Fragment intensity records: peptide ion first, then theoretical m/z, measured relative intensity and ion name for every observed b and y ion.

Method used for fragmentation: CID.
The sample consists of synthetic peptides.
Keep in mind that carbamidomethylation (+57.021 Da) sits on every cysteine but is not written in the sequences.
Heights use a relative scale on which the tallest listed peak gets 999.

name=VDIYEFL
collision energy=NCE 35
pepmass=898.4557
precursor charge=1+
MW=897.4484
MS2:
328.187 Th / 10 <b3>
408.213 Th / 20 <y3>
491.250 Th / 50 <b4>
571.276 Th / 50 <y4>
620.293 Th / 340 <b5>
684.360 Th / 30 <y5>
767.361 Th / 999 <b6>

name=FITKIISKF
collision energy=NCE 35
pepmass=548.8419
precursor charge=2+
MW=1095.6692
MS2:
166.086 Th / 80 <y1>
261.160 Th / 320 <b2>
294.181 Th / 80 <y2>
362.207 Th / 100 <b3>
368.242 Th / 10 <y6^2>
381.213 Th / 210 <y3>
402.255 Th / 30 <b7^2>
418.766 Th / 310 <y7^2>
466.302 Th / 320 <b8^2>
475.308 Th / 450 <y8^2>
490.302 Th / 80 <b4>
494.297 Th / 190 <y4>
603.386 Th / 180 <b5>
607.381 Th / 250 <y5>
716.471 Th / 400 <b6>
735.476 Th / 160 <y6>
803.503 Th / 280 <b7>
836.524 Th / 999 <y7>
931.598 Th / 200 <b8>
949.608 Th / 50 <y8>

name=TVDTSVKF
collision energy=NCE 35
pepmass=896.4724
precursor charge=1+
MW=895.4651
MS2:
294.181 Th / 482 <y2>
316.150 Th / 321 <b3>
393.250 Th / 214 <y3>
417.198 Th / 161 <b4>
480.282 Th / 285 <y4>
504.230 Th / 375 <b5>
581.329 Th / 999 <y5>
603.298 Th / 767 <b6>
696.356 Th / 589 <y6>
731.393 Th / 446 <b7>
795.425 Th / 54 <y7>

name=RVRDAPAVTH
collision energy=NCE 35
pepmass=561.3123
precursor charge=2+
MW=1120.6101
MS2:
256.177 Th / 18 <b2>
257.124 Th / 89 <y2>
299.675 Th / 18 <b5^2>
356.193 Th / 36 <y3>
412.278 Th / 36 <b3>
427.230 Th / 36 <y4>
433.254 Th / 143 <b8^2>
483.262 Th / 143 <y9^2>
483.778 Th / 303 <b9^2>
524.283 Th / 161 <y5>
527.305 Th / 678 <b4>
595.320 Th / 999 <y6>
598.342 Th / 71 <b5>
710.347 Th / 18 <y7>
865.500 Th / 36 <b8>
866.448 Th / 36 <y8>
965.516 Th / 54 <y9>

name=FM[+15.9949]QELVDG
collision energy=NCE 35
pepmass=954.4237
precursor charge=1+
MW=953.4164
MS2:
295.111 Th / 20 <b2>
423.170 Th / 60 <b3>
552.212 Th / 100 <b4>
660.320 Th / 70 <y6>
665.296 Th / 260 <b5>
764.365 Th / 999 <b6>
879.392 Th / 410 <b7>

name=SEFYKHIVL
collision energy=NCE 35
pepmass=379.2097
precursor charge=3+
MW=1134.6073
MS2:
132.102 Th / 50 <y1>
217.082 Th / 220 <b2>
231.170 Th / 30 <y2>
364.150 Th / 100 <b3>
386.739 Th / 20 <y6^2>
396.687 Th / 20 <b6^2>
453.229 Th / 70 <b7^2>
460.274 Th / 999 <y7^2>
502.764 Th / 200 <b8^2>
524.795 Th / 90 <y8^2>

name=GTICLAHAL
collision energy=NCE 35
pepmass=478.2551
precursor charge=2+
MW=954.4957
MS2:
159.076 Th / 30 <b2>
203.139 Th / 70 <y2>
272.160 Th / 30 <b3>
340.198 Th / 669 <y3>
342.679 Th / 60 <y6^2>
377.189 Th / 40 <b7^2>
399.221 Th / 729 <y7^2>
411.235 Th / 420 <y4>
412.708 Th / 999 <b8^2>
432.191 Th / 160 <b4>
449.744 Th / 60 <y8^2>
524.319 Th / 280 <y5>
545.275 Th / 200 <b5>
616.312 Th / 380 <b6>
684.350 Th / 669 <y6>
753.371 Th / 120 <b7>
797.434 Th / 170 <y7>
824.408 Th / 240 <b8>

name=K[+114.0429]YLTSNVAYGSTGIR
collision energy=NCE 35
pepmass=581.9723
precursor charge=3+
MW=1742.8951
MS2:
175.119 Th / 40 <y1>
223.640 Th / 10 <y4^2>
260.150 Th / 20 <b3^2>
267.156 Th / 10 <y5^2>
288.203 Th / 40 <y2>
345.224 Th / 240 <y3>
354.190 Th / 20 <b5^2>
377.198 Th / 260 <y7^2>
406.208 Th / 110 <b2>
411.211 Th / 60 <b6^2>
412.717 Th / 200 <y8^2>
446.272 Th / 260 <y4>
460.745 Th / 509 <b7^2>
462.251 Th / 70 <y9^2>
496.264 Th / 999 <b8^2>
519.293 Th / 110 <b3>
533.304 Th / 350 <y5>
562.788 Th / 509 <y11^2>
590.326 Th / 769 <y6>
606.306 Th / 170 <b10^2>
613.312 Th / 50 <y12^2>
620.340 Th / 40 <b4>
649.822 Th / 140 <b11^2>
669.854 Th / 80 <y13^2>
700.346 Th / 260 <b12^2>
707.372 Th / 50 <b5>
728.857 Th / 170 <b13^2>
751.386 Th / 70 <y14^2>
753.389 Th / 759 <y7>
785.399 Th / 130 <b14^2>
821.415 Th / 110 <b6>
824.426 Th / 240 <y8>
920.484 Th / 140 <b7>
991.521 Th / 170 <b8>

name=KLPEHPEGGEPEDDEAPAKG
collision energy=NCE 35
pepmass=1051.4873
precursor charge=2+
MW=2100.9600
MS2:
372.224 Th / 180 <y4>
443.261 Th / 90 <y5>
468.282 Th / 20 <b4>
572.304 Th / 120 <y6>
605.341 Th / 230 <b5>
650.812 Th / 10 <b12^2>
687.331 Th / 240 <y7>
749.321 Th / 20 <y15^2>
765.839 Th / 20 <b14^2>
802.358 Th / 60 <y8>
817.850 Th / 130 <y16^2>
830.360 Th / 20 <b15^2>
831.436 Th / 100 <b7>
865.879 Th / 60 <b16^2>
882.371 Th / 20 <y17^2>
888.457 Th / 30 <b8>
914.405 Th / 50 <b17^2>
930.898 Th / 999 <y18^2>
931.400 Th / 380 <y9>
945.479 Th / 40 <b9>
949.924 Th / 220 <b18^2>
987.440 Th / 440 <y19^2>
1013.971 Th / 320 <b19^2>
1028.453 Th / 410 <y10>
1074.521 Th / 300 <b10>
1157.496 Th / 30 <y11>
1214.517 Th / 40 <y12>
1271.539 Th / 170 <y13>
1300.617 Th / 60 <b12>
1400.581 Th / 70 <y14>
1415.644 Th / 320 <b13>
1497.634 Th / 749 <y15>
1530.671 Th / 230 <b14>
1634.693 Th / 110 <y16>
1659.713 Th / 150 <b15>
1730.750 Th / 500 <b16>
1860.788 Th / 30 <y18>
1898.840 Th / 20 <b18>

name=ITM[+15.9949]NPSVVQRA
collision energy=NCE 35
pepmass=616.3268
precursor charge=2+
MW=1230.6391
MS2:
215.139 Th / 10 <b2>
246.156 Th / 230 <y2>
362.174 Th / 80 <b3>
374.215 Th / 320 <y3>
378.722 Th / 60 <y7^2>
473.283 Th / 989 <y4>
476.217 Th / 370 <b4>
509.261 Th / 819 <y9^2>
559.785 Th / 509 <y10^2>
572.352 Th / 919 <y5>
573.270 Th / 370 <b5>
659.383 Th / 130 <y6>
660.302 Th / 50 <b6>
756.436 Th / 999 <y7>
759.371 Th / 280 <b7>
858.439 Th / 140 <b8>
870.479 Th / 440 <y8>
986.498 Th / 130 <b9>
1017.515 Th / 120 <y9>